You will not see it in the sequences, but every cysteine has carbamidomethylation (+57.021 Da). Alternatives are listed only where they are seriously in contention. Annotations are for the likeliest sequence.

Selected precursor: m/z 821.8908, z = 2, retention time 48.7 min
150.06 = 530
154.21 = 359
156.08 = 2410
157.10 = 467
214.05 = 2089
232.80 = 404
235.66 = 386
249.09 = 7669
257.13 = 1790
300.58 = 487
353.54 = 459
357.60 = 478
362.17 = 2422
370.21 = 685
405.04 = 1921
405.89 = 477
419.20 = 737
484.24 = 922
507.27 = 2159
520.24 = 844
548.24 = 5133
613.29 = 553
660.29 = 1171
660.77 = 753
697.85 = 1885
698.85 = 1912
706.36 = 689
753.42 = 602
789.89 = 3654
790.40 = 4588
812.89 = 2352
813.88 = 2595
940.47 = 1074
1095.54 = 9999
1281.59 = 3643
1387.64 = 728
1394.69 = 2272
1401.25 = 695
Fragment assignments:
y(1) 156.08
y(2) 257.13
y(3) 370.21
y(4) 507.27
y(9) 1095.54
y(11) 1281.59
y(12) 1394.69
y(12)++ 697.85
b(2) 249.09
b(3) 362.17
b(4) 419.20
b(5) 548.24
b(5)-CH4SO 484.24
prec-CH4SO++ 789.89
prec-H2O++ 812.89
prec-CH4SO++ isotope 790.40
Interpretation: TM(ox)IGEPMNFVHLTH (almost certain)
Formula: C72H111N19O21S2; Theoretical neutral mass: 1641.7643 Da; Protein: CDC42 small effector protein 1 (CDC42SE1, Q9NRR8); Protein positions: 28-41; Order taken from the database: T1-M2, P6-V10

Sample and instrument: Species: Homo sapiens. The peptide ions were fragmented by HCD.